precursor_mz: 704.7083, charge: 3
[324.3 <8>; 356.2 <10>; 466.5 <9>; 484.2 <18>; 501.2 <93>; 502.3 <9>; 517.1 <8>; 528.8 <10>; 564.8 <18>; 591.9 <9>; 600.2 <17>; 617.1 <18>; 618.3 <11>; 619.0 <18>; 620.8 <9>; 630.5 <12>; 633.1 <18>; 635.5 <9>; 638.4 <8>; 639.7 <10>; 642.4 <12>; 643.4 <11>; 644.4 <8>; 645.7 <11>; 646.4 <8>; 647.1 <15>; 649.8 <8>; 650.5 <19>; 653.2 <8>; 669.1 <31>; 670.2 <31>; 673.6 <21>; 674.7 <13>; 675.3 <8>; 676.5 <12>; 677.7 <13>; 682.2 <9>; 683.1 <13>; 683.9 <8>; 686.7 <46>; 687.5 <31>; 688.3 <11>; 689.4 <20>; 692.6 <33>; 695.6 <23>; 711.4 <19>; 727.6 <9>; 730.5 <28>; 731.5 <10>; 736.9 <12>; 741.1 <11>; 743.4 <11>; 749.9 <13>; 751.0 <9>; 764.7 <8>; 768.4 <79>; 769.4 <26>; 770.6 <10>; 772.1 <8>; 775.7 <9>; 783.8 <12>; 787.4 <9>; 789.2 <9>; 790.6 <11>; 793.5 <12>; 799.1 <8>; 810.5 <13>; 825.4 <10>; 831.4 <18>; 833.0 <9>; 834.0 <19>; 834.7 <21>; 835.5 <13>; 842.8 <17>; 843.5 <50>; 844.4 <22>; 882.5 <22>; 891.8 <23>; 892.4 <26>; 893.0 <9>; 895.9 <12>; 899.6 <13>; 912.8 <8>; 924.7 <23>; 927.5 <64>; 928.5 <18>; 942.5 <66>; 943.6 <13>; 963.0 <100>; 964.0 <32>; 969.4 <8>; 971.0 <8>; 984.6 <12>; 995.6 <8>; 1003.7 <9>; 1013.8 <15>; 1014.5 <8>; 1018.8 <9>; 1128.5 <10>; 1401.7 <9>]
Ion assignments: {"501.2": "y4", "711.4": "y6", "356.2": "y6 2+", "768.4": "y7", "984.6": "y9", "635.5": "y12 2+", "730.5": "b7", "843.5": "b8", "942.5": "b9", "1128.5": "b11", "564.8": "b11 2+", "1401.7": "b14", "749.9": "b15 2+", "969.4": "b19 2+", "484.2": "y4-NH3", "502.3": "y4 isotope", "731.5": "b7 isotope", "769.4": "y7 isotope", "844.4": "b8 isotope", "943.6": "b9 isotope"}
Candidates, best first:
1. M(+15.99)VDGVVLLVDASEGPLPQTR (very likely, 90%)
Modifications: oxidation on M1; Elemental formula: C91H154N24O31S; Mass error: +4.6 ppm; Explained intensity: 29%; Cleavages seen: 9 of 19; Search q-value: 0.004; Measured neutral mass: 2111.103 Da

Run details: The sample was sourced from Granulicella sp. Conditions of this sample: strain: 5B5; genome: CP046444; material: cells (cytosolic protein extract); time: day 4 of growth; medium: PSYL5 medium. The peptides come from proteins digested with trypsin. Spectra were acquired by CID fragmentation; the instrument was LTQ Orbitrap Velos. Expect fragment mass errors of up to 0.5 m/z.